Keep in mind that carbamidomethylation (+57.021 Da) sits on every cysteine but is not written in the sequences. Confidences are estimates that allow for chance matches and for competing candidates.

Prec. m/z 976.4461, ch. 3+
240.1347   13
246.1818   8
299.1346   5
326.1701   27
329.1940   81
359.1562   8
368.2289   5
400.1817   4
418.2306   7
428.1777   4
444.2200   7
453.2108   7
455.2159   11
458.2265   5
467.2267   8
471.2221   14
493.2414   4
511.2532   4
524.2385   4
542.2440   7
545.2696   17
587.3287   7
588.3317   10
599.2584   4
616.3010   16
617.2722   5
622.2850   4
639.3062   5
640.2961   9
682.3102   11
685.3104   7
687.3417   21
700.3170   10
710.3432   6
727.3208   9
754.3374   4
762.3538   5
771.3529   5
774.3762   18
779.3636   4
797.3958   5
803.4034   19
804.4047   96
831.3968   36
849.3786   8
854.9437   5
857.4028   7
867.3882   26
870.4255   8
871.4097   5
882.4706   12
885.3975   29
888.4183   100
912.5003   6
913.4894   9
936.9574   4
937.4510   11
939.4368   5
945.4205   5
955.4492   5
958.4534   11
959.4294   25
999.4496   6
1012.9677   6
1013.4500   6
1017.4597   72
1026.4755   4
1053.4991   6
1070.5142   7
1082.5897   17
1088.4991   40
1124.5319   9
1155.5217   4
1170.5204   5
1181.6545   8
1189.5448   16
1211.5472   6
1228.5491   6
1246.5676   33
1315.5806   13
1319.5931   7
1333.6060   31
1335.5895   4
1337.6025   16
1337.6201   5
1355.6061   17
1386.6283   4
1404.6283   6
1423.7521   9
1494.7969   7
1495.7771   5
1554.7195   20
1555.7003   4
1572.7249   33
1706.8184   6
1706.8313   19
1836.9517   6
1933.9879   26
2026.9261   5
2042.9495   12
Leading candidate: GGAPLDESGTPAASGSPAASGTAEGGSAATDGPR, 99%
Precursor error: -0.4 ppm | Intensity explained: 61% | Cleavages seen: 22 of 33 | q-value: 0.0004 | Species: Streptomyces rimosus | Precursor neutral mass: 2926.316 Da | Order not fixed by the main ion series: G1-D6, G9-T10, P11-A12, G15-S16, P17-A18, G32-R34
Explained peaks:
* 888.4183 = y10
* 329.1940 = y3
* 1017.4597 = y11
* 1088.4991 = y12
* 831.3968 = y9
* 1572.7249 = y18
* 1246.5676 = y14
* 1333.6060 = y15
* 885.3975 = b10
* 326.1701 = internal PLD
* 867.3882 = b10-H2O
* 687.3417 = y7
* 1554.7195 = y18-H2O
* 774.3762 = y8
* 545.2696 = y5
* 1355.6061 = b16
* 1337.6025 = b16-H2O
* 1189.5448 = y13
* 616.3010 = y6
* 471.2221 = internal PAASGS
* 240.1347 = internal PAA
* 1315.5806 = y15-H2O
* 2042.9495 = y24
* 455.2159 = internal PLDE
* 727.3208 = b8
* 1124.5319 = b13
* 640.2961 = b7
* 359.1562 = internal GTAE
* 542.2440 = internal PLDES
* 444.2200 = y4
* 857.4028 = a10
* 999.4496 = y11-H2O
* 1013.4500 = y24-NH3^2
* 1404.6283 = y16
* 1228.5491 = y14-H2O
* 1211.5472 = b14
* 1012.9677 = y24-H2O^2
* 1053.4991 = b12
* 493.2414 = b6-H2O
* 1555.7003 = y18-NH3
* 622.2850 = b7-H2O
* 1386.6283 = y16-H2O
* 511.2532 = b6

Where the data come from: This one is from Streptomyces rimosus subsp. rimosus. Recorded for this sample: material: cells. The proteins were cleaved with trypsin. MS instrument: Q Exactive HF. Fragment m/z values are singly charged equivalents where a charge could be assigned, and as recorded otherwise.